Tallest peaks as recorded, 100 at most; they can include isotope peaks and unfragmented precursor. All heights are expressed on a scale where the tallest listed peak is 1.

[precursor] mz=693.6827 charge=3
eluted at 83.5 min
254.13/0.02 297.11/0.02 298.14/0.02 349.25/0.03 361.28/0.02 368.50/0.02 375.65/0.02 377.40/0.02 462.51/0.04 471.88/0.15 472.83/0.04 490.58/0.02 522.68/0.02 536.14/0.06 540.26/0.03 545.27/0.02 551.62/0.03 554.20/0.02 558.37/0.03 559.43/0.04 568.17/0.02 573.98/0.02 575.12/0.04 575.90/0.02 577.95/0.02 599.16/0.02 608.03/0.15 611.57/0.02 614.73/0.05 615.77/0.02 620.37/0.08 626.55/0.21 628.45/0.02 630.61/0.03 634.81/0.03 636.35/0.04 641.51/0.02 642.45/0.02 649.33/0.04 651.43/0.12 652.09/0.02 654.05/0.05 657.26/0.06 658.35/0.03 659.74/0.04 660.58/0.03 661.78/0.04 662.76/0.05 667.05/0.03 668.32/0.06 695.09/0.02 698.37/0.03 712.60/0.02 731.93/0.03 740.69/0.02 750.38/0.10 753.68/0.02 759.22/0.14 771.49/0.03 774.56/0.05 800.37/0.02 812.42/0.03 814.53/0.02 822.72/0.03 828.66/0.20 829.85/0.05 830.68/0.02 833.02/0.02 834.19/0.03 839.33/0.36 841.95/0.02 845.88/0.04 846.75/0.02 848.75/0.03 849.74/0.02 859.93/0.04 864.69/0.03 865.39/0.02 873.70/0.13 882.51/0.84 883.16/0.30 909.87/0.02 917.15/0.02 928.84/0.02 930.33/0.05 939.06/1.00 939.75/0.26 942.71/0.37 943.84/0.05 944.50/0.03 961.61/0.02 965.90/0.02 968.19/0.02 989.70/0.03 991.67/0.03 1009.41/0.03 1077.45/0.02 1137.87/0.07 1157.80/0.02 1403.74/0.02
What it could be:
#1 TTLSC[Carbamidomethyl]QSSGSKPAAQLTWR: near certain, 99%
Mods: carbamidomethylation on C5
Calculated mass: 2078.0215 Da
Mass error: +2.3 ppm
Intensity explained: 58%
Backbone bonds with an ion: 11 of 18
Peak assignments: {"471.88": "y8++", "536.14": "y9++", "608.03": "y11++", "626.55": "y17+++", "651.43": "y12++", "759.22": "y14++", "774.56": "y6", "828.66": "y7-NH3", "829.85": "y7-NH3 isotope", "839.33": "y15++", "865.39": "b8", "873.70": "y16-H2O++", "882.51": "y16++", "939.06": "y17++", "942.71": "y8", "943.84": "y8 isotope", "989.70": "y18++", "1137.87": "b11", "1157.80": "y10"}

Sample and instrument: Taxon: Bos taurus. Experimental condition: material: brain cortex; health: healthy; treatment: adult (7-12 years). For digestion, trypsin was used. The measurements used LTQ Orbitrap as the mass spectrometer and CID for fragmentation. The fragment scans are low resolution (about ±0.5 m/z).